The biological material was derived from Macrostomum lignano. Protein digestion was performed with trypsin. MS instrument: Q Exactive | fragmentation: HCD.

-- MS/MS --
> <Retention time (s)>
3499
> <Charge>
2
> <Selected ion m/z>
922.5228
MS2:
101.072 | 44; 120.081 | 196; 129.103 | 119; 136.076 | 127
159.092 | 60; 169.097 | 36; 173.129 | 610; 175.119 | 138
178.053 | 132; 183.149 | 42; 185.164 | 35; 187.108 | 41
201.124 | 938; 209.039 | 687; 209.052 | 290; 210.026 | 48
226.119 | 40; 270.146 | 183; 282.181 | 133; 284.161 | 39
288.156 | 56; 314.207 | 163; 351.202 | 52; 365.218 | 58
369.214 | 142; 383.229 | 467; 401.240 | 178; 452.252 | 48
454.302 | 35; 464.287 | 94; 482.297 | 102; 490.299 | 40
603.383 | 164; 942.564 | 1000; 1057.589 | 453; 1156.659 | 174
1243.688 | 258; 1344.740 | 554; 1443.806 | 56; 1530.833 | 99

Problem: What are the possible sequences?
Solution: {"TVLSVTSVDPLELTLTR": "almost certain, 99%"}

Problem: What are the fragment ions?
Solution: 942.564 = y8; 201.124 = b2; 173.129 = a2; 1344.740 = y12; 383.229 = b4-H2O; 1057.589 = y9; 1243.688 = y11; 270.146 = SVT-H2O internal; 401.240 = b4; 1156.659 = y10; 603.383 = y5; 314.207 = b3; 175.119 = y1; 482.297 = b5-H2O; 1530.833 = y14; 1443.806 = y13; 288.156 = SVT internal; 187.108 = SV internal; 490.299 = y4; 169.097 = SV-H2O internal

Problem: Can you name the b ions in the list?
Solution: b2, b3 and b4.

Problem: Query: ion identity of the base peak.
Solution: m/z 942.564: y8, the last 8 residues (PLELTLTR), charge 1+.

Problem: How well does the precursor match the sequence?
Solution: Using the theoretical m/z of 922.5224, one obtains an error of +0.4 ppm.

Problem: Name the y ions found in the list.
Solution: y1, y4, y5, y8, y9, y10, y11, y12, y13 and y14.